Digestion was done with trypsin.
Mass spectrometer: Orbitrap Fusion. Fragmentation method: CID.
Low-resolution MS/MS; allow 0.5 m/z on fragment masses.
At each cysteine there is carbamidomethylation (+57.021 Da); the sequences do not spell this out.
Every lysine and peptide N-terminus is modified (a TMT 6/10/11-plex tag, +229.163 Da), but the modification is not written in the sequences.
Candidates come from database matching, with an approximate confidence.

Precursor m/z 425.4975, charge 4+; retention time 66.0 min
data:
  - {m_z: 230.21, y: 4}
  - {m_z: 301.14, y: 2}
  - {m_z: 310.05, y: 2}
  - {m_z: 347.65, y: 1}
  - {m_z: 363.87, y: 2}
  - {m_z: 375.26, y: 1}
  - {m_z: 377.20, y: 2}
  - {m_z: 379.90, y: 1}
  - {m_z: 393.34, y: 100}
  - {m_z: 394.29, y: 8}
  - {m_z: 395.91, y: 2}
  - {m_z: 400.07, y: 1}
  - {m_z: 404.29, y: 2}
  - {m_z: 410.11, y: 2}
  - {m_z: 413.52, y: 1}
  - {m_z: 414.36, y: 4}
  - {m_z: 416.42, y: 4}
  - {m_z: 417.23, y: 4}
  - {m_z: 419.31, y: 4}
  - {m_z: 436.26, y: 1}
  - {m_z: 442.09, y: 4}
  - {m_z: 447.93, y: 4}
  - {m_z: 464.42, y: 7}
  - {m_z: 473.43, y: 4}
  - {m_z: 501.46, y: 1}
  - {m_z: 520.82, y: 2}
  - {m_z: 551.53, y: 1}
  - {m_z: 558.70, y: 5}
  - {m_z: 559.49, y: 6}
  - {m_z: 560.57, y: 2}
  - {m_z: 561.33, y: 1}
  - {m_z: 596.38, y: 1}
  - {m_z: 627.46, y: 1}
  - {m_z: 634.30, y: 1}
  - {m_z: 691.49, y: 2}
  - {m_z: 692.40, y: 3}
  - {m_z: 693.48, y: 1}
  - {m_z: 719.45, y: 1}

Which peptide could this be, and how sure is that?
ALSGTIHYHNK, 0.99

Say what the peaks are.
y4^2+ 395.91, b2 414.36, y5^2+ 464.42, y6^2+ 520.82

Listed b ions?
b2.